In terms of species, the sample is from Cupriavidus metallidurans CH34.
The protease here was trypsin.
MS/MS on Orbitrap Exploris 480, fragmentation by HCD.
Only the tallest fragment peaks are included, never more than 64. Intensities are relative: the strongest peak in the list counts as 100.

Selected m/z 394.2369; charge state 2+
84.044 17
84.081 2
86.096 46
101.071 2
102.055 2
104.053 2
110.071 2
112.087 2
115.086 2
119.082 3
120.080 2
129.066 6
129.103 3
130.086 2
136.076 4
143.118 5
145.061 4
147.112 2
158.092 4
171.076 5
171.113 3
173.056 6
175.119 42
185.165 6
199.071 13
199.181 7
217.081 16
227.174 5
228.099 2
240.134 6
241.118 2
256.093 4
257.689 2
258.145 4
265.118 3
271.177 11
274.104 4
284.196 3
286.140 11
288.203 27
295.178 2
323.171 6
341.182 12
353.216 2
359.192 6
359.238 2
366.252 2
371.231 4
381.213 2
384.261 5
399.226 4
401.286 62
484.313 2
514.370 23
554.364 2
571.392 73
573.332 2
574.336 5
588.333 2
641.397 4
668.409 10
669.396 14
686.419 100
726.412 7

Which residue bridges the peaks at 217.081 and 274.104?
A gap of 57.023 fits glycine (G), residue mass 57.021.

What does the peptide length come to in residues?
Number of residues: 7.

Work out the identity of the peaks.
* 175.119 = y1 +R
* 288.203 = y2 +L
* 401.286 = y3 +L
* 514.370 = y4 +L
* 257.689 = y4(2+)
* 571.392 = y5 +G
* 686.419 = y6 +N[Deamidated]
* 217.081 = b2 +TN[Deamidated]
* 274.104 = b3 +G
* 158.092 = y1-NH3
* 271.177 = y2-NH3
* 384.261 = y3-NH3
* 554.364 = y5-NH3
* 669.396 = y6-NH3
* 199.071 = b2-H2O
* 256.093 = b3-H2O
* 143.118 = int(GL-CO)
* 145.061 = int(N[Deamidated]G-CO)
* 171.113 = int(GL)
* 173.056 = int(N[Deamidated]G)
* 199.181 = int(LL-CO)
* 227.174 = int(LL)
* 284.196 = int(GLL)
* 286.140 = int(N[Deamidated]GL)
* 399.226 = int(N[Deamidated]GLL)
* 86.096 = immonium L/I
* 112.087 = immonium R-NH3

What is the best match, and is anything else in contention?
  TN[Deamidated]GLLLR | secure

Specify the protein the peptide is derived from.
Amidase (Rmet_1873, Q1LM74), residues 387 to 393.

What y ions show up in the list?
y1, y2, y3, y4, y5 and y6.

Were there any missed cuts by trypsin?
No site was missed.

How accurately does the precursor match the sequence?
We calculate m/z 394.2373, so the error is -0.9 ppm.